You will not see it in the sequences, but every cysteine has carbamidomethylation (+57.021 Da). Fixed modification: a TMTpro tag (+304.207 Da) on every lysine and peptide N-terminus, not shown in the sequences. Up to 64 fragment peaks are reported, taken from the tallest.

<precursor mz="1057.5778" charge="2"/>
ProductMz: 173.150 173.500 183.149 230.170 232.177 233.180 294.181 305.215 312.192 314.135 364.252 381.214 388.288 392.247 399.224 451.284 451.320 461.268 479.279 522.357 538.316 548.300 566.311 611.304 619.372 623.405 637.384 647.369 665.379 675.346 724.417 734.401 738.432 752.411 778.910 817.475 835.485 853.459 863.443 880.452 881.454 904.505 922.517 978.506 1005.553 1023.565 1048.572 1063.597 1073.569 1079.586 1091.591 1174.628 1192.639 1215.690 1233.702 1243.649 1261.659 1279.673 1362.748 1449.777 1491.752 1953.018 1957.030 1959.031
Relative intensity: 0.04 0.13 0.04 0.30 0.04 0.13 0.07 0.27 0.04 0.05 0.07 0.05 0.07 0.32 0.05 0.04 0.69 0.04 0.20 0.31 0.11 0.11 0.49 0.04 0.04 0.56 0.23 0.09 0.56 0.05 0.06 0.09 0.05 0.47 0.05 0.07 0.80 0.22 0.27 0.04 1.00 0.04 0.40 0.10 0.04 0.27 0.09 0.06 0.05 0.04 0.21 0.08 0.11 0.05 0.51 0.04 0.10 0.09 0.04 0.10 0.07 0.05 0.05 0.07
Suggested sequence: SSSVSEPLTSPDTAK, almost certain, 99%
Formula: C78[13C]14H154N18[15N]4O33 | Matched intensity: 88% | Bonds covered: 14 of 14 | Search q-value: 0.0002 | Organism: Rattus norvegicus | Neutral mass: 2113.141 Da | Stretches of unproven order: none
Explained peaks: [(451.32, "y1"), (522.36, "y2"), (623.41, "y3"), (738.43, "y4"), (835.49, "y5"), (922.52, "y6"), (1023.57, "y7"), (1233.70, "y9"), (1362.75, "y10"), (1449.78, "y11"), (392.25, "b1"), (479.28, "b2"), (566.31, "b3"), (665.38, "b4"), (752.41, "b5"), (881.45, "b6"), (978.51, "b7"), (1091.59, "b8"), (1192.64, "b9"), (1279.67, "b10"), (1491.75, "b12"), (817.48, "y5-H2O"), (904.51, "y6-H2O"), (1005.55, "y7-H2O"), (1215.69, "y9-H2O"), (461.27, "b2-H2O"), (548.30, "b3-H2O"), (647.37, "b4-H2O"), (734.40, "b5-H2O"), (863.44, "b6-H2O"), (1174.63, "b9-H2O"), (1261.66, "b10-H2O"), (364.25, "a1"), (451.28, "a2"), (538.32, "a3"), (637.38, "a4"), (724.42, "a5"), (853.46, "a6"), (1063.60, "a8"), (1048.57, "parent-H2O^2"), (294.18, "PLT-H2O internal"), (312.19, "PLT internal"), (314.14, "SEP internal"), (399.22, "PLTS internal"), (611.30, "PLTSPD internal"), (305.22, "whole tag")]

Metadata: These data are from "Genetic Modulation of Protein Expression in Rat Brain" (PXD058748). Organism of origin: Rattus norvegicus. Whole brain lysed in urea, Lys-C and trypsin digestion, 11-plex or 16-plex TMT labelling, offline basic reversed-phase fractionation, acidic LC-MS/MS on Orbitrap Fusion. Sample conditions: material: whole brain. Peptides were generated by digestion with trypsin. Setup: Orbitrap Fusion, HCD.